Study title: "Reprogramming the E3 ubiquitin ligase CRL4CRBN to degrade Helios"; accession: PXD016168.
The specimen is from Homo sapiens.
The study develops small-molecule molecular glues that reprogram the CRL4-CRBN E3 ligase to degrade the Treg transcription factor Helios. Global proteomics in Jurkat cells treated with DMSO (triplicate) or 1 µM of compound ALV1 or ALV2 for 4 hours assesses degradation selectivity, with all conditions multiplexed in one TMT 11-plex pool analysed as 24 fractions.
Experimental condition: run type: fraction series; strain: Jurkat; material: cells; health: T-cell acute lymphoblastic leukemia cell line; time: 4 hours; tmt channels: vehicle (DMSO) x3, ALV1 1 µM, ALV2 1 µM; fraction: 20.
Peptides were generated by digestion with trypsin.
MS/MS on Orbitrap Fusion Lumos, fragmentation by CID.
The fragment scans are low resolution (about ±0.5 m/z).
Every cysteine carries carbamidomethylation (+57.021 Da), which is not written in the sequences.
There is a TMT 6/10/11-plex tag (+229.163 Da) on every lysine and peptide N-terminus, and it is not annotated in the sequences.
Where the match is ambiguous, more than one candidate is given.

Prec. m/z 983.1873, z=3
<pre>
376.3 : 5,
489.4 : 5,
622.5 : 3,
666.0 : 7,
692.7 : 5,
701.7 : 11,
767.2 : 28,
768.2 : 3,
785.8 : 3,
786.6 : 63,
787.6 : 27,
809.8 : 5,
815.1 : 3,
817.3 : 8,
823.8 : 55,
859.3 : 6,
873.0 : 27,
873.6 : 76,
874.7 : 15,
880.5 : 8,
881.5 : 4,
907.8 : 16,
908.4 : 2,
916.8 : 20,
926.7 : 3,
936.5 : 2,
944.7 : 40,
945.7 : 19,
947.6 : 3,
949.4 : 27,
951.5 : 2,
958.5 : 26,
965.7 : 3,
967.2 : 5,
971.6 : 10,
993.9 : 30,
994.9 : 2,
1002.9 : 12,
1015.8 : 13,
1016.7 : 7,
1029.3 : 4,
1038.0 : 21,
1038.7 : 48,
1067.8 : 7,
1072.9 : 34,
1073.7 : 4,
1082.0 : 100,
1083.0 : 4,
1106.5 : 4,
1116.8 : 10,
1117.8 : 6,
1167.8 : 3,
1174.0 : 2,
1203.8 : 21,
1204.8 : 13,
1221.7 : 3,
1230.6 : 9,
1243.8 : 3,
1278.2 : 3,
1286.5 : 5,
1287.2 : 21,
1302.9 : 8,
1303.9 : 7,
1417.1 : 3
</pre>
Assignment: SSSSSSQPEHSAMLVSTAASPSLIK [secure]
Mods: only the fixed ones
Formula: C119[13C]8H213N31[15N]2O44S
Theoretical neutral mass: 2946.5374 Da
Mass error: +0.9 ppm
Taxon: Homo sapiens
Observed mass: 2946.540 Da
Peak annotations:
489.4,y2
622.5,b10++
666.0,b11++
701.7,b12++
767.2,b13++
786.6,y5
787.6,y5 13C
809.8,y14++
823.8,b14++
873.0,b15++
873.6,y6
874.7,y6 13C
880.5,b7
881.5,b7 13C
907.8,b16-H2O++
916.8,b16++
926.7,y7-H2O
944.7,y7
945.7,y7 13C
967.2,b17++
1002.9,b18++
1015.8,y8
1016.7,y8 13C
1038.0,b19++
1072.9,b20-H2O++
1082.0,b20++
1106.5,b9
1116.8,y9
1117.8,y9 13C
1203.8,y10
1204.8,y10 13C
1230.6,b23++
1243.8,b10
1302.9,y11
1303.9,y11 13C